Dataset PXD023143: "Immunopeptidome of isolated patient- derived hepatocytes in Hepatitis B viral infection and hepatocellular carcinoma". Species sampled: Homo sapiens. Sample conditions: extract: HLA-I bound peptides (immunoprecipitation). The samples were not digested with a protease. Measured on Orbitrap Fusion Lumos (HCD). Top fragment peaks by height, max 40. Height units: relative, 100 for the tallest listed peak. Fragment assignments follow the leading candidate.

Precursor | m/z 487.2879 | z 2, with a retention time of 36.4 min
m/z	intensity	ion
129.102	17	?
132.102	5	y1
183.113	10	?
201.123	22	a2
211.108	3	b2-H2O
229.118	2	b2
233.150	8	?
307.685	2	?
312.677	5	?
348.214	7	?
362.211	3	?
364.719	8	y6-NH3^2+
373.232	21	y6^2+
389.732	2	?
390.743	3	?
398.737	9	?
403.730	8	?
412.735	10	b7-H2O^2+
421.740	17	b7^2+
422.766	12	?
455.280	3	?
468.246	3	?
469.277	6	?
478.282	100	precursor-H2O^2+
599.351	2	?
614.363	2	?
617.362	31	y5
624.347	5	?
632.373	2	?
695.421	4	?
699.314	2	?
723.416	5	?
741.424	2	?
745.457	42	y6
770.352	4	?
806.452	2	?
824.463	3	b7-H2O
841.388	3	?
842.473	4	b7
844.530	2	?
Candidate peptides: {"VEKLERSL": "leaning, 80%", "EVKERVTL": "doubtful, 10%"}
Measured neutral mass: 972.561 Da